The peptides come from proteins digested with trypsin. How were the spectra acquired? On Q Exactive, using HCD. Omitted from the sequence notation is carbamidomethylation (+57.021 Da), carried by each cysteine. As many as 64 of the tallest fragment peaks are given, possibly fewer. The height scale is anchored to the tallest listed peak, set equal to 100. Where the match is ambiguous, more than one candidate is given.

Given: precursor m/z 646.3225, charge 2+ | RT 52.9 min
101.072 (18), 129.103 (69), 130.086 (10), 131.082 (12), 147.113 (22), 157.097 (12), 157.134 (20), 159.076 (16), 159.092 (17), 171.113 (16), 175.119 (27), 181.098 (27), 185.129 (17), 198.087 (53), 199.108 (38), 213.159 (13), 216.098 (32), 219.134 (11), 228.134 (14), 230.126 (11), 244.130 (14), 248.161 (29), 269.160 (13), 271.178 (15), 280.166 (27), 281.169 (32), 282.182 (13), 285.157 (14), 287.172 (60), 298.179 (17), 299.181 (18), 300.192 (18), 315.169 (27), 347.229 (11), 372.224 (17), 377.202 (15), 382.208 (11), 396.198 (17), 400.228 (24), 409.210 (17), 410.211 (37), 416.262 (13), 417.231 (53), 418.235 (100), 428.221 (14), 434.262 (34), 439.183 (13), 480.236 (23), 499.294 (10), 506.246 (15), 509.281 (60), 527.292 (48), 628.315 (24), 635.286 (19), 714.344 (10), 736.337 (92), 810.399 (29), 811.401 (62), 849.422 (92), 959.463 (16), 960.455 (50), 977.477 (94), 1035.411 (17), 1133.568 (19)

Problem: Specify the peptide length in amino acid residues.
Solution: It contains 12 residues.

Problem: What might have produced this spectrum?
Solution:
1. ASGVQITEETEK (confidence 99%)

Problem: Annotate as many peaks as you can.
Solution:
147.11,y(1)
377.20,y(3)
506.25,y(4)
635.29,y(5)
736.34,y(6)
849.42,y(7)
977.48,y(8)
1133.57,y(10)
159.08,b(2)
216.10,b(3)
315.17,b(4)
129.10,y(1)-H2O
130.09,y(1)-NH3
959.46,y(8)-H2O
960.46,y(8)-NH3
480.24,y(8)-H2O++
198.09,b(3)-H2O
131.08,a(2)
287.17,a(4)
244.13,internal SGV
285.16,internal GVQ
101.07,imm. Q